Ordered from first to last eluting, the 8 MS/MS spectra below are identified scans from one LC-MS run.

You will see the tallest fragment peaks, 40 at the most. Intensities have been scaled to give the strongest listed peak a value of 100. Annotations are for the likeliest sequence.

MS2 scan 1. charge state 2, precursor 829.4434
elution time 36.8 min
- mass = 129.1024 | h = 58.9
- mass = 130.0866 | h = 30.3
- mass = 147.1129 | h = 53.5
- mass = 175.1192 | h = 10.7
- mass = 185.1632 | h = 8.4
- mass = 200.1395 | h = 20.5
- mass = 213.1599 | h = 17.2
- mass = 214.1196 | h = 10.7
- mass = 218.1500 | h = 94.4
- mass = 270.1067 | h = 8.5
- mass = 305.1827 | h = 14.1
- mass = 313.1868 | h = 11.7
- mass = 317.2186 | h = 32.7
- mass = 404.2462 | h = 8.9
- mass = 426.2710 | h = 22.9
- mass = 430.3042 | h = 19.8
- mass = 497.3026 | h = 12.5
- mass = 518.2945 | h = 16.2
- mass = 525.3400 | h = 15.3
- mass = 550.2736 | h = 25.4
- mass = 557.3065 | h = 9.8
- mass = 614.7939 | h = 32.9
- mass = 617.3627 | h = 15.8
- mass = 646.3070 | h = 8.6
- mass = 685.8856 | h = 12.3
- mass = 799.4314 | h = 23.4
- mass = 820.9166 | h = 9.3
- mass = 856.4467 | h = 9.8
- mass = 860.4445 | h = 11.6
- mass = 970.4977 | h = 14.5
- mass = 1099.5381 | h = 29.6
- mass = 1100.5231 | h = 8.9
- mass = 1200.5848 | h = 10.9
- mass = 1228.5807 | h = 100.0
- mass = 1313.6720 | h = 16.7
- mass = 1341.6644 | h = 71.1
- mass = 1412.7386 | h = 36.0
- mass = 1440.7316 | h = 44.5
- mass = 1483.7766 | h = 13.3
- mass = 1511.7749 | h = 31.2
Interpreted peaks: 129.1024 [y1-18], 130.0866 [y1-17], 147.1129 [y1], 185.1632 [internal LV-28], 200.1395 [y2-18], 213.1599 [internal LV], 218.1500 [y2], 270.1067 [b3-18], 317.2186 [y3], 430.3042 [y4], 550.2736 [b10(2+)], 557.3065 [b5], 614.7939 [b11(2+)], 685.8856 [y12(2+)], 799.4314 [b7], 856.4467 [b8], 970.4977 [b9], 1099.5381 [b10], 1200.5848 [a11], 1228.5807 [b11], 1313.6720 [a12], 1341.6644 [b12], 1412.7386 [a13], 1440.7316 [b13], 1483.7766 [a14], 1511.7749 [b14]
Candidate: ASELRELGNEELVAK
Match confidence: high
Chemical formula: C70H120N20O26; Bonds covered: 10 of 14; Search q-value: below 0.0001; Protein match: Large ribosomal subunit protein uL29 (rpmC, A0ABY6IA89); Location: 7-21; Observed mass: 1656.872 Da

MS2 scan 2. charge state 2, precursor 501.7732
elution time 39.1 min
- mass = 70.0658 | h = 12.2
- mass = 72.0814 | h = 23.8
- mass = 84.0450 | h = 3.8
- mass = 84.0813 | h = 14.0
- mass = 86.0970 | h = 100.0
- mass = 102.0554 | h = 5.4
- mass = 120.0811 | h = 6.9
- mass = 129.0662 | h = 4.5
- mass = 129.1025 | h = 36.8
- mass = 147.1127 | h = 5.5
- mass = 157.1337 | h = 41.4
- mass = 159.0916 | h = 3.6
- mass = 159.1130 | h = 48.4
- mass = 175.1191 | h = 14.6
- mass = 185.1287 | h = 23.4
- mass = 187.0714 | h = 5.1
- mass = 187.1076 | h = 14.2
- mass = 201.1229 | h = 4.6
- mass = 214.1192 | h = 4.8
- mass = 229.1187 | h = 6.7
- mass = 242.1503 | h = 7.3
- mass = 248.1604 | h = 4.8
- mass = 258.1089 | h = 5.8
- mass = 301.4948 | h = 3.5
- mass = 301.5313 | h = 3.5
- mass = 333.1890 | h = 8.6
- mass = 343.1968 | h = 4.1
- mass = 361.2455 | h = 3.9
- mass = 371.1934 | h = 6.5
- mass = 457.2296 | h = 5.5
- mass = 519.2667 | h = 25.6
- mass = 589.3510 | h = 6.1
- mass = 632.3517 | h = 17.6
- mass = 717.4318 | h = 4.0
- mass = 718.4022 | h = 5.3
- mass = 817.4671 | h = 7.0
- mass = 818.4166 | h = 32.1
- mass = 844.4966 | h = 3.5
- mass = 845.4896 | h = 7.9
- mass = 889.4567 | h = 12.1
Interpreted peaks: 84.0450 [imm(E-18)], 86.0970 [imm(L/I)], 102.0554 [imm(E)], 129.0662 [internal AG], 157.1337 [a2], 159.0916 [imm(W)], 175.1191 [y1], 185.1287 [b2], 187.0714 [internal GE], 242.1503 [b3], 258.1089 [internal AGE], 333.1890 [y3], 343.1968 [a4], 371.1934 [b4], 519.2667 [y4], 632.3517 [y5], 818.4166 [y7], 889.4567 [y8]
Candidate: LAGEIWSAR
Match confidence: high
Chemical formula: C45H71N13O13; Bonds covered: 7 of 8; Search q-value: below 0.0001; Protein match: NfeD family protein (OGH68_07800, A0ABY6I5W7); Location: 107-115; Observed mass: 1001.532 Da

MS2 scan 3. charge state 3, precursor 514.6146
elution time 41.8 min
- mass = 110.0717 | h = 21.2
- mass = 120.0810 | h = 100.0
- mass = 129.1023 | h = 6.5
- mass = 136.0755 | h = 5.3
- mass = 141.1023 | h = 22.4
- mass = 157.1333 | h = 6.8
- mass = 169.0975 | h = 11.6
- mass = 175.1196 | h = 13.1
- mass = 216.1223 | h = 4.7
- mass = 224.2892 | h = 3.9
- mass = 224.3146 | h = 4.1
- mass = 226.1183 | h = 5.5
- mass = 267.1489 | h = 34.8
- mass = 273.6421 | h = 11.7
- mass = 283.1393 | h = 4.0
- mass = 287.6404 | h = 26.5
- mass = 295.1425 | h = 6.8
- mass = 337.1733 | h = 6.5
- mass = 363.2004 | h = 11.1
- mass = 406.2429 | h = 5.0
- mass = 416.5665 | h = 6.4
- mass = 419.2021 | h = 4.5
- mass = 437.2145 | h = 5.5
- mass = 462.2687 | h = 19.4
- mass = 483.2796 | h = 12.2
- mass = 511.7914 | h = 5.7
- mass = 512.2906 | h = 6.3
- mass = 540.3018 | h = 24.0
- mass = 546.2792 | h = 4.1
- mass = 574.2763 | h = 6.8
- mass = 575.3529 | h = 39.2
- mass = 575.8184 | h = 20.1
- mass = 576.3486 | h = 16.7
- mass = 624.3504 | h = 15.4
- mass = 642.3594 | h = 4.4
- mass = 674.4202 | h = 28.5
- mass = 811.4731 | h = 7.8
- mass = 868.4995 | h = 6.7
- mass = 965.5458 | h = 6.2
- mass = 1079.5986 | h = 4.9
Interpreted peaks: 110.0717 [imm(H)], 120.0810 [imm(F)], 141.1023 [internal PA-28], 169.0975 [internal PA], 175.1196 [y1], 226.1183 [internal PAG], 267.1489 [a2], 283.1393 [internal PAGG], 295.1425 [b2], 363.2004 [y3], 406.2429 [y7(2+)], 416.5665 [y13(3+)], 437.2145 [internal PAGGPG], 462.2687 [y4], 483.2796 [y9(2+)], 511.7914 [y10(2+)], 512.2906 [y10(2+) iso1], 540.3018 [y11(2+)], 575.3529 [y5], 575.8184 [y12(2+)], 624.3504 [y13(2+)], 674.4202 [y6], 811.4731 [y7], 868.4995 [y8], 965.5458 [y9], 1079.5986 [y11]
Candidate: FFPAGGPGHVLVTSR
Match confidence: high
Chemical formula: C72H108N20O18; Bonds covered: 12 of 14; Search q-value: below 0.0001; Observed mass: 1540.822 Da

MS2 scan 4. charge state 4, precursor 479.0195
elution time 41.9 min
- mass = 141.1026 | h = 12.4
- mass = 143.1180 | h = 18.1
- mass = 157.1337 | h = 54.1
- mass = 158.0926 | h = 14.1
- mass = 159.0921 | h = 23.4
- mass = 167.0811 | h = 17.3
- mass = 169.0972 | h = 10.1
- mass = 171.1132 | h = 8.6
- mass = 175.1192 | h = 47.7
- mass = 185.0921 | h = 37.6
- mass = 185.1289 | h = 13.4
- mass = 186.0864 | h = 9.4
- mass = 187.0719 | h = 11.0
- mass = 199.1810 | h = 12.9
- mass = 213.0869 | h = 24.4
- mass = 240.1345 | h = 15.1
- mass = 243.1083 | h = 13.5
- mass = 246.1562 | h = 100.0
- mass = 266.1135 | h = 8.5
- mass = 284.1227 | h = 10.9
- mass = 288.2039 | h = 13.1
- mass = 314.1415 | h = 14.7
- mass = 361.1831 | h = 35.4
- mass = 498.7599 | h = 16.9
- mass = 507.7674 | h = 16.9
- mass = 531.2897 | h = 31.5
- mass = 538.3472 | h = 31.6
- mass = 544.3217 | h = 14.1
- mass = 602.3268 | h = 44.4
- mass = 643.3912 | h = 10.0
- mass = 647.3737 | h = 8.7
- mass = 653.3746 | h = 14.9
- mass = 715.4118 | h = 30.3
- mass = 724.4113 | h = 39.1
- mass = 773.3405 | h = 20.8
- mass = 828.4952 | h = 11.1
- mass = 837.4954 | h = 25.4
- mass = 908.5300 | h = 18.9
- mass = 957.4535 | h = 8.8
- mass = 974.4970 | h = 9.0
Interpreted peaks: 143.1180 [internal LG-28], 157.1337 [a2], 158.0926 [y1-17], 171.1132 [internal LG], 175.1192 [y1], 185.1289 [b2], 187.0719 [internal DA], 246.1562 [y2], 361.1831 [y3], 531.2897 [y5], 602.3268 [y6], 715.4118 [y7], 828.4952 [y8]
Candidate: ALGRAEETEKLIAGIDAR
Match confidence: high
Chemical formula: C81H141N25O28; Bonds covered: 8 of 17; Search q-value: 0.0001; Observed mass: 1912.049 Da
Probable second peptide in the scan: DPAGGQALADHLLR/3 at m/z 478.59, with 213.0869 [b2], 284.1227 [b3], 288.2039 [y2], 538.3472 [y4], 653.3746 [y5], 724.4113 [y6], 837.4954 [y7], 908.5300 [y8]

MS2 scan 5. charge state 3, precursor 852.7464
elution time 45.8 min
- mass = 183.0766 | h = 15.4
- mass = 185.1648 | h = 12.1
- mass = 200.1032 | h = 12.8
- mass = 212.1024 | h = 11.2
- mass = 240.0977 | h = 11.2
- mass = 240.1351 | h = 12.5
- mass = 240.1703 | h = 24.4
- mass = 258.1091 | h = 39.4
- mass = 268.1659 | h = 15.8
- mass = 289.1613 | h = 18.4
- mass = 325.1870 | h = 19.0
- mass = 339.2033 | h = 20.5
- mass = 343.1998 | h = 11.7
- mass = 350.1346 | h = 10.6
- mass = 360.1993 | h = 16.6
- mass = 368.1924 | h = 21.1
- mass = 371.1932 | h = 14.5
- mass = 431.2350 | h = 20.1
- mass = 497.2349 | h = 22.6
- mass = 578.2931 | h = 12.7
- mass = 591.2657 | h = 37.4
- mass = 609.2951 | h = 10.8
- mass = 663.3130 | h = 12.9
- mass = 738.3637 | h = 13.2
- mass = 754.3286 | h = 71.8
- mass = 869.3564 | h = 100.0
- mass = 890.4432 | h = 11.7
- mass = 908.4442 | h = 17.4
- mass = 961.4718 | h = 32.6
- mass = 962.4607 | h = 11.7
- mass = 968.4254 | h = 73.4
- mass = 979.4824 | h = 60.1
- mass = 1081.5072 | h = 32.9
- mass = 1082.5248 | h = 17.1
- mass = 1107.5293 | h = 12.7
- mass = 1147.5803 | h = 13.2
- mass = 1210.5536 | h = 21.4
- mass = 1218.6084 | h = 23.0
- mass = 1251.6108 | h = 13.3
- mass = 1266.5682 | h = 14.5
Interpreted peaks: 183.0766 [b2-18], 200.1032 [internal AQ], 240.0977 [b3-18], 240.1351 [internal AAP], 258.1091 [b3], 289.1613 [y3], 343.1998 [a4], 360.1993 [y4], 368.1924 [internal PAAQ], 371.1932 [b4], 431.2350 [y5], 497.2349 [internal PAAQE], 591.2657 [y6], 738.3637 [b15(2+)], 754.3286 [y7], 869.3564 [y8], 890.4432 [b9-18], 908.4442 [b9], 961.4718 [b10-18], 968.4254 [y9], 979.4824 [b10], 1081.5072 [y10], 1147.5803 [b12], 1210.5536 [y11], 1218.6084 [b13]
Candidate: EAGITVEHAAPAAQELVDYC[Carbamidomethyl]AAGGR
Match confidence: high
Chemical formula: C108H170N32O38S; Bonds covered: 15 of 24; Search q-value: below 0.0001; Protein match: Nucleoside triphosphate pyrophosphohydrolase (OGH68_14275, A0ABY6I6B1); Location: 54-78; Observed mass: 2555.217 Da

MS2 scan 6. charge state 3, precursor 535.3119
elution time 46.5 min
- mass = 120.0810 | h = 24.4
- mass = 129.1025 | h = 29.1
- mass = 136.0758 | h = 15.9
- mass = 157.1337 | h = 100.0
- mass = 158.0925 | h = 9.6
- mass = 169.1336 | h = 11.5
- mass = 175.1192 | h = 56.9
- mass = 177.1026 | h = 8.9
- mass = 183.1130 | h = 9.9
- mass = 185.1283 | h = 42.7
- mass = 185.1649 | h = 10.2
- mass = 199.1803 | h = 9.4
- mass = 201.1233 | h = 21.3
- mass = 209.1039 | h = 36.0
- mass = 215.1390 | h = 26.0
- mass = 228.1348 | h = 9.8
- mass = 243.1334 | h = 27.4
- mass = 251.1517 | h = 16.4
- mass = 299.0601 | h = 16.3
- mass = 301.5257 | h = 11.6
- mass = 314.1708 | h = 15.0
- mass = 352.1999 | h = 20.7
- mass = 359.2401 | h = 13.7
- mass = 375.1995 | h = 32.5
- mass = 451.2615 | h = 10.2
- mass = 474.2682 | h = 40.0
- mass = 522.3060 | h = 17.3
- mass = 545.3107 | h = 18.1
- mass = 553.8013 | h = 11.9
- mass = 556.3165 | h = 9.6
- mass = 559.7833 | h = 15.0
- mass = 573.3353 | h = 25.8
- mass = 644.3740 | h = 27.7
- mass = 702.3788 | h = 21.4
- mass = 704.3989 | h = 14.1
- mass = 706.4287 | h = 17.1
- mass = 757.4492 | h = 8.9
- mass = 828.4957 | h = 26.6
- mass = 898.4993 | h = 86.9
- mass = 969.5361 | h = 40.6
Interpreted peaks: 157.1337 [a2], 158.0925 [y1-17], 175.1192 [y1], 183.1130 [internal VT-18], 185.1283 [b2], 201.1233 [internal VT], 209.1039 [internal HA], 215.1390 [internal TL], 251.1517 [internal LH], 352.1999 [internal TLH], 375.1995 [y3], 474.2682 [y4], 553.8013 [y10(2+)], 573.3353 [y5], 702.3788 [y6], 706.4287 [b7], 898.4993 [y8], 969.5361 [y9]
Candidate: ALVTLHAPVEVVAER
Match confidence: high
Chemical formula: C72H122N20O21; Bonds covered: 9 of 14; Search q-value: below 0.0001; Protein match: Putative repressor (dnrO, Q54822); Location: 240-254; Observed mass: 1602.914 Da

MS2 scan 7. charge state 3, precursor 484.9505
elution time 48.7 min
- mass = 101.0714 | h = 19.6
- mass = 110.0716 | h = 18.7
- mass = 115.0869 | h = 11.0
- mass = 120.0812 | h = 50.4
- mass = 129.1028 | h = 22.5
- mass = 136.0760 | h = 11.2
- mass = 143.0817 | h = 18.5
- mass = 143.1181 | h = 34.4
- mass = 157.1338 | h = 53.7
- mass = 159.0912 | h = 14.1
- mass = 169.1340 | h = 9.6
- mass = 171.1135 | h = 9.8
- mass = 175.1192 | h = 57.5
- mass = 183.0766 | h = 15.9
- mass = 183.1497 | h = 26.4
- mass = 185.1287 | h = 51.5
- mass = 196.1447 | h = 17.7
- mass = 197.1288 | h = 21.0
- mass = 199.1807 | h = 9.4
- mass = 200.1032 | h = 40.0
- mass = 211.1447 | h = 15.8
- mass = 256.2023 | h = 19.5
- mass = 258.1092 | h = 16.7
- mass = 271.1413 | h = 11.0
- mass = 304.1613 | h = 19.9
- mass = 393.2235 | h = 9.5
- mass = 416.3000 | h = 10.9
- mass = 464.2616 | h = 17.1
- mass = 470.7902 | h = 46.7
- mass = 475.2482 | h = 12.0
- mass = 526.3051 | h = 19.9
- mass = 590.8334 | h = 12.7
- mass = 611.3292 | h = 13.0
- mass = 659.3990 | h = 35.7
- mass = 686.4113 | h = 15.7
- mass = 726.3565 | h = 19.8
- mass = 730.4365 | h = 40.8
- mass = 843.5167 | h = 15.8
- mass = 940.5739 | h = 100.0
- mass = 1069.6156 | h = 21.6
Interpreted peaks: 101.0714 [imm(Q)], 115.0869 [internal AA-28], 143.0817 [internal AA], 157.1338 [a2], 159.0912 [imm(W)], 175.1192 [y1], 183.1497 [internal PL-28], 185.1287 [b2], 200.1032 [internal AQ], 211.1447 [internal PL], 258.1092 [internal QE], 271.1413 [internal AAQ], 416.3000 [y3], 470.7902 [y8(2+)], 526.3051 [y9-18(2+)], 590.8334 [y10-17(2+)], 659.3990 [y5], 730.4365 [y6], 843.5167 [y7], 940.5739 [y8], 1069.6156 [y9]
Candidate: IAAQEPLAGWLKR
Match confidence: high
Chemical formula: C67H109N19O17; Bonds covered: 8 of 12; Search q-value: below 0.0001; Observed mass: 1451.830 Da
Probable second peptide in the scan: QLDFAAFR/2 at m/z 484.26, with 393.2235 [y3], 464.2616 [y4], 611.3292 [y5], 726.3565 [y6]

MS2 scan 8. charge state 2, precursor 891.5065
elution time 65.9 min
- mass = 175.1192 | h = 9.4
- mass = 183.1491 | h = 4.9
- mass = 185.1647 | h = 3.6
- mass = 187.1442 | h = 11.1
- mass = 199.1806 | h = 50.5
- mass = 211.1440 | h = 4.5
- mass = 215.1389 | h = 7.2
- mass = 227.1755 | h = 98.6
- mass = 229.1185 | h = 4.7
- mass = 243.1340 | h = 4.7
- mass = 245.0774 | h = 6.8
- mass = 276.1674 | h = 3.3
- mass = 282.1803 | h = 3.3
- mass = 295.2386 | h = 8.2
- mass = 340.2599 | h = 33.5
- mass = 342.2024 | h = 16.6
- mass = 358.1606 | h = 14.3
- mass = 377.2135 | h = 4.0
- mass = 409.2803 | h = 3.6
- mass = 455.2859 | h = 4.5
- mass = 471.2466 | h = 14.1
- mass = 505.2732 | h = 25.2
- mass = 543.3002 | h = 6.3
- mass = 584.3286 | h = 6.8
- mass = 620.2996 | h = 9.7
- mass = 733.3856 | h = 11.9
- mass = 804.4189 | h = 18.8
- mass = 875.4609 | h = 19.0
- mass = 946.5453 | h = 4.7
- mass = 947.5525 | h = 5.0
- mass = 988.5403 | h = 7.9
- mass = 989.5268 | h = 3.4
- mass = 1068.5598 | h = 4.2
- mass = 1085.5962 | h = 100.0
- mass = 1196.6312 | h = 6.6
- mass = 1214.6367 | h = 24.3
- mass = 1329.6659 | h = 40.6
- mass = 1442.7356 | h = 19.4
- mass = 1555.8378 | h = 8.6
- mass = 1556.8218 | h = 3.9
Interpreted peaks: 175.1192 [y1], 183.1491 [internal PL-28], 199.1806 [a2], 211.1440 [internal PL], 227.1755 [b2], 229.1185 [internal LD], 245.0774 [internal DE], 276.1674 [y2], 282.1803 [internal PLA], 340.2599 [b3], 342.2024 [internal LLD], 358.1606 [internal LDE], 377.2135 [y3], 455.2859 [internal LLLD], 471.2466 [internal LLDE], 505.2732 [y4], 543.3002 [y10(2+)], 620.2996 [y5], 733.3856 [y6], 804.4189 [y7], 875.4609 [y8], 988.5403 [y9], 1068.5598 [y10-17], 1085.5962 [y10], 1196.6312 [y11-18], 1214.6367 [y11], 1329.6659 [y12], 1442.7356 [y13], 1555.8378 [y14]
Candidate: LLLLDEPLAALDQTTR
Match confidence: high
Chemical formula: C79H136N20O26; Bonds covered: 14 of 15; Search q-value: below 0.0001; Protein match: ABC transporter permease (OGH68_29910, A0ABY6IGG0); Location: 460-475; Observed mass: 1780.998 Da

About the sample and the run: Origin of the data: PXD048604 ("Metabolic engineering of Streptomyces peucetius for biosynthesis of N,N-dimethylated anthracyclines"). Taxon: Streptomyces peucetius subsp. caesius. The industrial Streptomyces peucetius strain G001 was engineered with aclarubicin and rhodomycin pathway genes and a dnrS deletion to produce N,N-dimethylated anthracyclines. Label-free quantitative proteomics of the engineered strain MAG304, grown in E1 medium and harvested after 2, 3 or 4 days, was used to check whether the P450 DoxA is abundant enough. The digestion used trypsin. Acquired on Q Exactive HF with HCD.